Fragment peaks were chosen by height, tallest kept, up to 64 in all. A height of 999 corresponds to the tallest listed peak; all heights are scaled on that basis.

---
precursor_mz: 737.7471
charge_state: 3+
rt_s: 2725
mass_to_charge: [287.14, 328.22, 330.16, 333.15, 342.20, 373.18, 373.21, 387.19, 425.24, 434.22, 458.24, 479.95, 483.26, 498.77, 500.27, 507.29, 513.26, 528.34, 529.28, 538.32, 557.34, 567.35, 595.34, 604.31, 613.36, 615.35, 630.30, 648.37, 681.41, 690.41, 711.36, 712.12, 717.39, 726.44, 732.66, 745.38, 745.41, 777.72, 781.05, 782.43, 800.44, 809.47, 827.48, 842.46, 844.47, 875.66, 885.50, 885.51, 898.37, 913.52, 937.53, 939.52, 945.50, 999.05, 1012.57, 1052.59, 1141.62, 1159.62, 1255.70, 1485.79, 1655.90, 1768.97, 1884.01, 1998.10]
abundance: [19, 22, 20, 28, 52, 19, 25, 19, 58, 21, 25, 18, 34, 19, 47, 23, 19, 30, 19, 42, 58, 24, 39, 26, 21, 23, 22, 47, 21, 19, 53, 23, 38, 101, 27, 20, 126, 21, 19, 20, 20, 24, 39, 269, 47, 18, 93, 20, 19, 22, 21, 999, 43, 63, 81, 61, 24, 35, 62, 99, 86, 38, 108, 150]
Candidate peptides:
#1 TLLDLGLTQGFLPPPPRPAAH [99%]
Explained intensity: 69%; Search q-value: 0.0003; Protein: N-succinylarginine dihydrolase 1 (astB1, Q9AAL4); Protein positions: 50-70; Protein's organism: Caulobacter vibrioides; Precursor neutral mass: 2210.219 Da; Residues whose order the peaks leave open: T1-L2, Q9-G10, P16-H21
Fragment matches: 939.52: y9, 842.46: y8, 745.41: y7, 1884.01: y18, 726.44: b7, 1485.79: y14, 1655.90: y16, 1012.57: b10, 999.05: y19++, 1255.70: b12-NH3, 1052.59: y10, 425.24: b4-H2O, 342.20: int LLD, 648.37: y6, 538.32: b5-H2O, 595.34: b6-H2O, 827.48: b8, 1768.97: y17, 1159.62: b11, 333.15: int QGF, 373.21: y7++, 809.47: b8-H2O, 1141.62: b11-H2O, 328.22: b3, 613.36: b6, 937.53: b9-H2O

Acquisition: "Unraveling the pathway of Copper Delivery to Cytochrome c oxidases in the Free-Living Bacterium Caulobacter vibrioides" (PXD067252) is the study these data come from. The sample comes from Caulobacter vibrioides NA1000. Experimental condition: strain: NA1000; material: whole cells. Cleavage enzyme: trypsin. Mass spectrometer used: timsTOF Pro.